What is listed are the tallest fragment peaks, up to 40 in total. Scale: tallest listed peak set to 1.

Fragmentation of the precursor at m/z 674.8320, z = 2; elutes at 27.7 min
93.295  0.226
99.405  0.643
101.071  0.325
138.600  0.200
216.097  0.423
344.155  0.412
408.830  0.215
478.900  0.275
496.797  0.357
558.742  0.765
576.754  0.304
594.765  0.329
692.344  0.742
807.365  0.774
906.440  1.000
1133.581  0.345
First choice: SQQVVDAGFGANR, 0.90
Modified residues: none
Calculated mass: 1347.6531 Da
Error: -2.7 ppm
Explained intensity: 50%
Bond coverage: 5 of 12
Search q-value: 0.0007
Fragment ions: 692.344: y7 | 807.365: y8 | 906.440: y9 | 216.097: b2 | 344.155: b3 | 101.071: imm Q

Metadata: The sample was prepared from Xenopus laevis. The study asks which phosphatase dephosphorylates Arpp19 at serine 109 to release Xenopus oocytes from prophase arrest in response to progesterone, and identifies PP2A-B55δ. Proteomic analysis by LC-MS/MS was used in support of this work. Peptides were generated by digestion with trypsin. Spectra from Q Exactive Plus.